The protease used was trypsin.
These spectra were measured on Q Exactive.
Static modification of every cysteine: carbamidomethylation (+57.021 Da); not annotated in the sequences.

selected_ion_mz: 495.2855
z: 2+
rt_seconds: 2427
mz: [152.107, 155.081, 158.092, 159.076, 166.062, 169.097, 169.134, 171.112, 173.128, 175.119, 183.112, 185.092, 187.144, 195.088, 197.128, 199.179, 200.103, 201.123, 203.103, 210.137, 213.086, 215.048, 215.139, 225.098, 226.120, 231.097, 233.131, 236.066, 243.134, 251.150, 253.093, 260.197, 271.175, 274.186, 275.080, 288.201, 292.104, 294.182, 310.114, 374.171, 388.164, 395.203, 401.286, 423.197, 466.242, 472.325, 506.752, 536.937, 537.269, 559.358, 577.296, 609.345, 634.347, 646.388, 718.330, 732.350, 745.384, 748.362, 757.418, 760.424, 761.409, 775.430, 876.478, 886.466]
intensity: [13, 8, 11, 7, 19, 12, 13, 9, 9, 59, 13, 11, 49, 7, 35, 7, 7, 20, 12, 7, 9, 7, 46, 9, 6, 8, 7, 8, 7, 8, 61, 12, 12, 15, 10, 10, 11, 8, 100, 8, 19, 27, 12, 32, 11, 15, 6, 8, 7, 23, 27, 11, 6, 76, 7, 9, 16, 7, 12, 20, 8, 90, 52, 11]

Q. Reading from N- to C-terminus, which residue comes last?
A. Arginine, written R.

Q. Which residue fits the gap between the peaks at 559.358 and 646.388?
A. The interval measures 87.030 and matches serine (S), residue mass 87.032.

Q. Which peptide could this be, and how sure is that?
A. LTESSAIIR
Assignment confidence: confident
Runners-up: none found

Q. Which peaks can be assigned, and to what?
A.
158.09: y1-NH3
159.08: internal SA
175.12: y1
187.14: a2
197.13: b2-H2O
203.10: internal TE-CO
213.09: internal TE-H2O
215.14: b2
231.10: internal TE
271.18: y2-NH3
288.20: y2
401.29: y3
472.33: y4
559.36: y5
646.39: y6
757.42: y7-H2O
775.43: y7
876.48: y8

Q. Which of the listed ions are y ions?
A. y1, y2, y3, y4, y5, y6, y7 and y8.